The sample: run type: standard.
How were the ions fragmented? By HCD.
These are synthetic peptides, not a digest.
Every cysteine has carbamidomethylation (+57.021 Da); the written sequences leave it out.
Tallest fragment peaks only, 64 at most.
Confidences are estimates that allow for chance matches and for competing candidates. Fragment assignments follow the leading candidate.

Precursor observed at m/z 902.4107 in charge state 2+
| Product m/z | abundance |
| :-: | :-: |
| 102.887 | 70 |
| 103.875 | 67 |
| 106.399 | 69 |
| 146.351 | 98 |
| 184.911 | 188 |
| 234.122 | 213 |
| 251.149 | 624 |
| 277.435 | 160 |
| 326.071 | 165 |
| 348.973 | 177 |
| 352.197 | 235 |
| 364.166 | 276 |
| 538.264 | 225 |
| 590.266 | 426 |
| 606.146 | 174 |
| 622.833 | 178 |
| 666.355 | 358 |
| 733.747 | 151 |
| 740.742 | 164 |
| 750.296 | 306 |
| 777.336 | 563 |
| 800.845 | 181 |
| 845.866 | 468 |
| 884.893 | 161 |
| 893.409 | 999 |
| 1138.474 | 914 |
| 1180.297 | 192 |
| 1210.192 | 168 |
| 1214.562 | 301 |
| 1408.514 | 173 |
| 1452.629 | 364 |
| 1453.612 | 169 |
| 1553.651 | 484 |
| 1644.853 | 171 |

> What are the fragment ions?
y3	364.17
y5	590.27
y6	750.30
y9	1138.47
y12	1452.63
y13	1553.65
y13++	777.34
y14++	845.87
b2	251.15
b3	352.20
b5	538.26
b6	666.36
b10	1214.56
b13++	800.85
parent-H2O++	893.41

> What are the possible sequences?
IHTGEKPYQCPECGK (near certain, 99%)

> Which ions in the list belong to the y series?
y3, y5, y6, y9, y12, y13 and y14.